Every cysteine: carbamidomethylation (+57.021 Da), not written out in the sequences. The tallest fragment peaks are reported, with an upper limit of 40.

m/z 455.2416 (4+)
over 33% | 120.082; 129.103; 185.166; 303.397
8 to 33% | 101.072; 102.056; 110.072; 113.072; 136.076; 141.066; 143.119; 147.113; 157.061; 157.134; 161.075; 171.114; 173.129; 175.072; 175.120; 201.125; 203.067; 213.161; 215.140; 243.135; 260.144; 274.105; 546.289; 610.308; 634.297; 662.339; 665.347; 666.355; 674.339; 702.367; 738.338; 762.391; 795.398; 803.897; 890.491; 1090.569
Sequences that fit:
1) VLSDAIEAEKKEQW[+15.9949]R	0.70
Observed mass: 1816.937 Da
Fragment annotation: imm. Q at 101.072; imm. E at 102.056; y1 at 175.120; a2 at 185.166; b2 at 213.161; internal SDA at 274.105; y9++ at 610.308; y4 at 634.297; y11++ at 702.367; y5 at 762.391; y6 at 890.491; y8 at 1090.569

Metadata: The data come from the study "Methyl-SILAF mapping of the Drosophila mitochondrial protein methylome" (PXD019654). Source organism: Drosophila melanogaster. Digested with trypsin. Tandem mass spectra were obtained by HCD.